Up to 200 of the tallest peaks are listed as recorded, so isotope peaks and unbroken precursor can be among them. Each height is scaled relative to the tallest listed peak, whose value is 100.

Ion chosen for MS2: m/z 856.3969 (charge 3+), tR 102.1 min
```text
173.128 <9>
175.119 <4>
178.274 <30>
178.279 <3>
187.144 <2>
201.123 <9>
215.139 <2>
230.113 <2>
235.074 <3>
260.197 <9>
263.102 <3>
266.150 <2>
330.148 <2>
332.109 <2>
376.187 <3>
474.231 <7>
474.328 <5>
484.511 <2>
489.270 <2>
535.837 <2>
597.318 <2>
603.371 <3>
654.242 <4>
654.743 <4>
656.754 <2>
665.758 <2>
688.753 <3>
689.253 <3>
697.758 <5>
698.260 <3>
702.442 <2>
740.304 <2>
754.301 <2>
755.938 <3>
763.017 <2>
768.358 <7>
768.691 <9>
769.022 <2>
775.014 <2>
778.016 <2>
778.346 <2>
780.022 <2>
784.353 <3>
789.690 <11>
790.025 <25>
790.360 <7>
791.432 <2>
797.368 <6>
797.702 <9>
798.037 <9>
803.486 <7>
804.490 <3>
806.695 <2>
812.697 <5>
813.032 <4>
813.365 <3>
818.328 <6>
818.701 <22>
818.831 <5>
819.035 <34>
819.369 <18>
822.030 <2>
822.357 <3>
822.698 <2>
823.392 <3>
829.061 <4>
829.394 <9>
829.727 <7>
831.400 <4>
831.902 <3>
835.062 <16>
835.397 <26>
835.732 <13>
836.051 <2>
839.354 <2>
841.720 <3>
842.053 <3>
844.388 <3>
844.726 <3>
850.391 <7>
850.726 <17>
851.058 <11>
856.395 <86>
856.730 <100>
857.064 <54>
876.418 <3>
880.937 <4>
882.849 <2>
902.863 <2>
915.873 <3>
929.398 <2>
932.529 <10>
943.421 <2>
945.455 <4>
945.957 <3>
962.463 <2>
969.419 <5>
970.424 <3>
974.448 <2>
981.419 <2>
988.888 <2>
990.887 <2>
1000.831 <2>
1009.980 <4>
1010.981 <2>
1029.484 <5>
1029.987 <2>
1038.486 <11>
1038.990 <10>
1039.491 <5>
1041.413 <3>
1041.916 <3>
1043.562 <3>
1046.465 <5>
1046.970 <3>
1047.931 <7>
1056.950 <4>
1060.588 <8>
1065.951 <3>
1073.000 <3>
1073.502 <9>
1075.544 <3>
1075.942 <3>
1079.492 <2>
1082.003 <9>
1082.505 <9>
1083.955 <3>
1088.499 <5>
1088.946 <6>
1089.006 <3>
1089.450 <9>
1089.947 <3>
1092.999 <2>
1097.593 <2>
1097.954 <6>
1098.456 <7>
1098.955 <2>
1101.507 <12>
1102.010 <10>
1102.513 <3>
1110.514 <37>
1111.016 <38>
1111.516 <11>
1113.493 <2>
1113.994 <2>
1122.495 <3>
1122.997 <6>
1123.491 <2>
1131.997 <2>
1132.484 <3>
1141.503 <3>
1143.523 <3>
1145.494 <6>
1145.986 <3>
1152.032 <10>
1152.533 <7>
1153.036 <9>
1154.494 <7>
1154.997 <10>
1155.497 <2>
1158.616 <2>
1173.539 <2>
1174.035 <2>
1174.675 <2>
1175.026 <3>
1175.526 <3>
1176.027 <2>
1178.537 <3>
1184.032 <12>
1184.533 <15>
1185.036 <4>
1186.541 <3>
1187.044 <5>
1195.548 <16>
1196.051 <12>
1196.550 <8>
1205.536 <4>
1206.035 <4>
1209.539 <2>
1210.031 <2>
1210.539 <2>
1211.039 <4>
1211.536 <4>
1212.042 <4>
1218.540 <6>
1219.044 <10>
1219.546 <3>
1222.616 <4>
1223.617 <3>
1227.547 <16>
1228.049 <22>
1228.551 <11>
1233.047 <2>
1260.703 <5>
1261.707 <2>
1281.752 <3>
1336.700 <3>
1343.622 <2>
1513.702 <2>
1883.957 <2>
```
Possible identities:
- ISM(+15.99)GSGEEVSFESLQETVETLLK plus a calcium ion in place of two protons (+37.947 Da), site not determined (0.90)
From protein: Mitochondrial morphogenesis protein SLD7 (SLD7, Q08457)
Measured neutral mass: 2566.169 Da
Annotation:
173.128  a2
187.144  y3 2+
201.123  b2
260.197  y2
330.148  b3-H2O
474.328  y4
603.371  y5
702.442  y6
789.690  y21 3+
790.025  y21 3+ isotope
790.360  y21 3+ 2nd isotope
803.486  y7
804.490  y7 isotope
818.701  y22 3+
819.035  y22 3+ isotope
819.369  y22 3+ 2nd isotope
831.400  y14 2+
831.902  y14 2+ isotope
835.062  precursor-CH4SO 3+
835.397  precursor-CH4SO 3+ isotope
835.732  precursor-CH4SO 3+ 2nd isotope
850.391  precursor-H2O 3+
850.726  precursor-NH3 3+
851.058  precursor-NH3 3+ isotope
856.395  precursor 3+
856.730  precursor 3+ isotope
857.064  precursor 3+ 2nd isotope
880.937  y15 2+
932.529  y8
945.455  y16 2+
945.957  y16 2+ isotope
1009.980  y17 2+
1029.484  y18-H2O 2+
1029.987  y18-H2O 2+ isotope
1038.486  y18 2+
1038.990  y18 2+ isotope
1039.491  y18 2+ 2nd isotope
1043.562  y9-NH3
1060.588  y9
1073.000  y19-H2O 2+
1082.003  y19 2+
1082.505  y19 2+ isotope
1101.507  y20-H2O 2+
1102.010  y20-H2O 2+ isotope
1102.513  y20-H2O 2+ 2nd isotope
1110.514  y20 2+
1111.016  y20 2+ isotope
1111.516  y20 2+ 2nd isotope
1152.032  y21-CH4SO 2+
1152.533  y21-CH4SO 2+ isotope
1153.036  y21-CH4SO 2+ 2nd isotope
1175.026  y21-H2O 2+
1175.526  y21-H2O 2+ isotope
1176.027  y21-H2O 2+ 2nd isotope
1184.032  y21 2+
1184.533  y21 2+ isotope
1185.036  y21 2+ 2nd isotope
1195.548  y22-CH4SO 2+
1196.051  y22-CH4SO 2+ isotope
1196.550  y22-CH4SO 2+ 2nd isotope
1218.540  y22-H2O 2+
1219.044  y22-NH3 2+
1219.546  y22-NH3 2+ isotope
1227.547  y22 2+
1228.049  y22 2+ isotope
1228.551  y22 2+ 2nd isotope
1260.703  y11
1261.707  y11 isotope

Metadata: Biological source: Saccharomyces cerevisiae. Experimental condition: run type: fraction series; material: purified MCM2-7 double hexamer-Sld3/Sld7 protein complex; treatment: BS3 crosslinking; dose: 5 mM BS3; extract: tryptic peptides, size exclusion enriched crosslinked peptides; fraction: SEC fraction 8. Digestion of the proteins employed trypsin. Instrument for these spectra: Orbitrap Fusion Lumos.